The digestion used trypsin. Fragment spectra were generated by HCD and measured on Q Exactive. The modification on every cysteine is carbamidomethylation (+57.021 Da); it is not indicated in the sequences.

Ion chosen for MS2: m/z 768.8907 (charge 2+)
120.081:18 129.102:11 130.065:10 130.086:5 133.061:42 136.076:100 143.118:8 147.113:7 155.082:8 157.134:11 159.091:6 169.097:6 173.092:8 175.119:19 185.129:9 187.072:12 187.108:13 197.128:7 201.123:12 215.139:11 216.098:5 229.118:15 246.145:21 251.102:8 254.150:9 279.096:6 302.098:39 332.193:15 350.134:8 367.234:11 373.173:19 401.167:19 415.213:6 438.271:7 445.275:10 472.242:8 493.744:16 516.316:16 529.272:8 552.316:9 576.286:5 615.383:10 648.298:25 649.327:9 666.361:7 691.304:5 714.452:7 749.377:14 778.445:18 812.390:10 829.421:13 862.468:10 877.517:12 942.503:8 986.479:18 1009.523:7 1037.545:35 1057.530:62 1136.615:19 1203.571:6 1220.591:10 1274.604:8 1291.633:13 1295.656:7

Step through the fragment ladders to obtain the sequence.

The neutral mass calculated from the precursor m/z 768.8907 and charge 2+ is 1535.767 Da.

Take water plus a proton (19.018) as the start and read the y series from the C-terminus:
y1 147.113: +128.095 = K
y3 332.193: +185.080 = possibly A + N, or G + Q
y4 445.275: +113.082 = L/I
y5 516.316: +71.041 = A
y6 615.383: +99.067 = V
y7 778.445: +163.062 = Y
y8 877.517: +99.072 = V
y9 1037.545: +160.028 = C(+57.02)
y10 1136.615: +99.070 = V
Delta mass, final y ion to intact peptide (MH+): 400.16 = a stretch of undetermined residues

Starting from a proton (1.007), the b series reads from the N-terminus:
b? 187.072: +186.065 = possibly W, or A + D, or E + G
b? 302.098: +115.026 = D
b? 401.167: +99.069 = V

Partial sequence: [186.065 Da]DVVCVYVAL[185.080 Da]K. Read L as L or I.

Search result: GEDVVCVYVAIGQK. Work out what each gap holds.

The gap of 186.065 is GE, calculated 186.064.
The gap of 185.080 is GQ, calculated 185.080.
Peptide mass: 1535.765 Da (calculated).

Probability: 99%
Peak assignments: y1 147.113; y3 332.193; y4 445.275; y5 516.316; y6 615.383; y7 778.445; y8 877.517; y9 1037.545; y10 1136.615; b2 187.072; b3 302.098; b4 401.167; y1-H2O 129.102; y1-NH3 130.086; a4 373.173; Y immonium 136.076